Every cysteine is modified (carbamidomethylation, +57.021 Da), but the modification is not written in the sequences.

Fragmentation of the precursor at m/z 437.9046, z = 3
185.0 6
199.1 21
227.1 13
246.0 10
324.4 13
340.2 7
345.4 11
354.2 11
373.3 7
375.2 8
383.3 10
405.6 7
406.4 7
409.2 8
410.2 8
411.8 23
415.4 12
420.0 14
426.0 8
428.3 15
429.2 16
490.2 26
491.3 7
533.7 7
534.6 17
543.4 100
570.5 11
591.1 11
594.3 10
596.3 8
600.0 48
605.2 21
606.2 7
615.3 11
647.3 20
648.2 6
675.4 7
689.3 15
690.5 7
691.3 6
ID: IIRPNLDDEAR - very strong
Calculated monoisotopic mass: 1310.6943 Da | Precursor error: -1.7 ppm | Cleavages seen: 8 of 10 | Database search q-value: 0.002 | From protein: Small ribosomal subunit protein bS6 (rpsF, A0A7V9Z5B0) | Residues: 10-20 | Observed mass: 1310.692 Da | Order not shown by the fragments: P4-N5, A10-R11
Fragment matches: a2+ at 199.1, b2+ at 227.1, y2+ at 246.0, b6-H2O++ at 345.4, b6++ at 354.2, y3+ at 375.2, b3+ at 383.3, b7++ at 411.8, y4+ at 490.2, y4+ 13C at 491.3, b9++ at 533.7, y9++ at 543.4, b5+ at 594.3, y10++ at 600.0, y5+ at 605.2, y5+ 13C at 606.2

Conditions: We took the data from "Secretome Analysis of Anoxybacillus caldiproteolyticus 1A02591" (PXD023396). The sample was taken from Thermaerobacillus caldiproteolyticus. Sample details: strain: 1A02591; material: culture supernatant (secretome); medium: casein medium (0.3% casein, 0.2% yeast extract, artificial seawater, pH 7.5); time: 12 h growth at 55°C; extract: TCA/acetone precipitated proteins, trypsin digest; genome: JAEILW000000000. The sample was digested using trypsin. Acquired on LTQ Orbitrap Elite with CID. MS2 resolution: low (0.5 m/z tolerance).